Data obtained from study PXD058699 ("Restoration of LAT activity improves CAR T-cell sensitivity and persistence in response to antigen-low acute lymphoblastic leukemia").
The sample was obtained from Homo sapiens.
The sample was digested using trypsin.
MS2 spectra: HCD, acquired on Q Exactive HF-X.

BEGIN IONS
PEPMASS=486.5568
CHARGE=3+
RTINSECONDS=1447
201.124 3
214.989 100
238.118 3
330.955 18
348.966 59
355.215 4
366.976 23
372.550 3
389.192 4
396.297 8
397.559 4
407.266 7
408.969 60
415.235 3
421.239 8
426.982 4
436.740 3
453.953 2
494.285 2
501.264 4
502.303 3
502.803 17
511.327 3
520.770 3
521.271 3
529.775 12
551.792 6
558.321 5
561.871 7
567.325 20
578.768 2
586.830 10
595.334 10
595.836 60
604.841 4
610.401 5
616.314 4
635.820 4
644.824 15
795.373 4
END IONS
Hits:
- AGETR[+6.0201]FT[+79.9663]DT[+79.9663]R[+6.0201]K[+4.0251], 80%
- AGET[+79.9663]R[+6.0201]FTDT[+79.9663]R[+6.0201]K[+4.0251], 10%
Assignments for the leading candidate: 521.271 = b5; 396.297 = y3-H3PO4; 511.327 = y4-H3PO4; 501.264 = y7-H3PO4++; 551.792 = y8-H3PO4++; 616.314 = y9-H3PO4++; 644.824 = y10-H3PO4++